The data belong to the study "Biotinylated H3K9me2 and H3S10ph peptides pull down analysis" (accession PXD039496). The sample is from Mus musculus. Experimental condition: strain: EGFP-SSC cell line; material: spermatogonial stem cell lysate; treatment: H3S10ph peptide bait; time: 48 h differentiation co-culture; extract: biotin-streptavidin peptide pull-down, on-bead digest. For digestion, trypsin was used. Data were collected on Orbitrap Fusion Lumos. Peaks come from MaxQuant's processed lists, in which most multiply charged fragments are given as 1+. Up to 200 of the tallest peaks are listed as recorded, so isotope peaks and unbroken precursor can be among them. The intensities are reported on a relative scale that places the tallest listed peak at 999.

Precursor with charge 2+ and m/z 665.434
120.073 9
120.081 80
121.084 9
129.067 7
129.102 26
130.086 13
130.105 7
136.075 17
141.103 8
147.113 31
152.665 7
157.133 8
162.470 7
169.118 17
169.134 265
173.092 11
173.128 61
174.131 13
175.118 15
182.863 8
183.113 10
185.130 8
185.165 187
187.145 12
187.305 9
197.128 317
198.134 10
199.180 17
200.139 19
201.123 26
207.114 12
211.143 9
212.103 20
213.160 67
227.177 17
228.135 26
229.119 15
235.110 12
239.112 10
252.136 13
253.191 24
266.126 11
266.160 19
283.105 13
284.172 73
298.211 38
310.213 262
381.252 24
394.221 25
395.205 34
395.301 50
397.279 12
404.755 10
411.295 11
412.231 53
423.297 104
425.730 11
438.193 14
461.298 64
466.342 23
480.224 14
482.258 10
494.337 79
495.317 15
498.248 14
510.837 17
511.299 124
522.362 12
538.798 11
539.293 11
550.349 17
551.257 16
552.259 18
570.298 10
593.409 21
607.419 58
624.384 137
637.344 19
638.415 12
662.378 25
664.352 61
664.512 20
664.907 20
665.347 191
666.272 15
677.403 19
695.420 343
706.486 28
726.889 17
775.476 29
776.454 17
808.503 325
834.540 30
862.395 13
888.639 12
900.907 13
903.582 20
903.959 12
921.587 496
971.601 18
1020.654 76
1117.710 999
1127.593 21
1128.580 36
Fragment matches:
147.113: y(1) +K
284.172: y(2) +H
412.231: y(3) +Q
511.299: y(4) +V
624.384: y(5) +I
695.420: y(6) +A
808.503: y(7) +L
404.755: y(7)(2+)
921.587: y(8) +L
461.298: y(8)(2+)
1020.654: y(9) +V
510.837: y(9)(2+)
1117.710: y(10) +P
213.160: b(2) +LV
310.213: b(3) +P
522.362: b(5) +VL
706.486: b(7) +LA
129.102: y(1)-H2O
130.086: y(1)-NH3
266.160: y(2)-H2O
394.221: y(3)-H2O
395.205: y(3)-NH3
185.165: a(2)
157.133: int LA-CO
169.134: int VP-CO
185.130: int LA
197.128: int VP
199.180: int LL-CO
200.139: int VQ-CO
227.177: int LL
228.135: int VQ
266.126: int QH
298.211: int LLA
397.279: int VLLA
411.295: int LLAI
423.297: int PVLL
494.337: int PVLLA
607.419: int PVLLAI
130.105: y(1)-H2O M+1
198.134: int VP M+1
Candidate peptides:
- LVPVLLAIVQHK (99%)
Chemical formula: C64H112N16O14; Monoisotopic mass: 1328.8544 Da; Explained intensity: 77%; Bonds covered: 10 of 11; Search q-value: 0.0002; From protein: HEAT repeat-containing protein 1 (Heatr1, G3X9B1); Location: 1643-1654; Neutral mass: 1328.853 Da; Stretches of unproven order: L1-V2